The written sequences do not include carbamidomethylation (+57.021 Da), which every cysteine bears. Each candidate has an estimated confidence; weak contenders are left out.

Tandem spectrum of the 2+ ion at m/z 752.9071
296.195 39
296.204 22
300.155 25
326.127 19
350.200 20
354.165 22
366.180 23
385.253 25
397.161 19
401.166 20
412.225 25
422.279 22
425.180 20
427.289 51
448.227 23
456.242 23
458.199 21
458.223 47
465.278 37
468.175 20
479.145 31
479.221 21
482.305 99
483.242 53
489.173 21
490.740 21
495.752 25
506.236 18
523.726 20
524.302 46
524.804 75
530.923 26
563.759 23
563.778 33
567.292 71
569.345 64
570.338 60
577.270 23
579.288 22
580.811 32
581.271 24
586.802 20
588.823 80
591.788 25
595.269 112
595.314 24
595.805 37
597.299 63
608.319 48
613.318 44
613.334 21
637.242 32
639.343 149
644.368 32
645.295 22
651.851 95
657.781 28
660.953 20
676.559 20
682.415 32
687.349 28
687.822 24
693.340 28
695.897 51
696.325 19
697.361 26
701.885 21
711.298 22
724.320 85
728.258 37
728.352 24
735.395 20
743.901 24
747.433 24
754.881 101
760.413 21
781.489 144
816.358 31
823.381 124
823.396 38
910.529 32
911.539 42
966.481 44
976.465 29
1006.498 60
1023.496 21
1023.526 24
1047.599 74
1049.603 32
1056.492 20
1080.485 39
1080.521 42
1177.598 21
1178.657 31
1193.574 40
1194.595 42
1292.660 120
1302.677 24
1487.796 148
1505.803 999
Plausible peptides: {"NITEHEVISPPLR": "99%"}
PTMs: none; Explained intensity: 23%; Cleavages seen: 10 of 12; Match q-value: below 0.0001; Source protein: Zinc-finger pilus regulatory protein ZitP (zitP, A0A0H3CAB7); Location: 192-204; Species: Caulobacter vibrioides; Precursor neutral mass: 1503.800 Da; Order not shown by the fragments: P11-R13
Annotated peaks: 385.253 = y3, 458.223 = b4, 465.278 = y4-17, 482.305 = y4, 524.302 = y9^2, 569.345 = y5, 577.270 = b5-18, 588.823 = y10^2, 639.343 = y11^2, 682.415 = y6, 695.897 = y12^2, 696.325 = a6, 724.320 = b6, 743.901 = precursor-18^2, 781.489 = y7, 823.396 = b7, 910.529 = y8, 1006.498 = b9-17, 1023.496 = b9, 1047.599 = y9

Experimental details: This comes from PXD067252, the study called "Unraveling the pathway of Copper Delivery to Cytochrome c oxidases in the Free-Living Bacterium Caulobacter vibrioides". The biological source of the sample is Caulobacter vibrioides NA1000. Conditions of this sample: strain: NA1000; material: whole cells. The enzyme used for digestion was trypsin. MS/MS acquired on timsTOF Pro.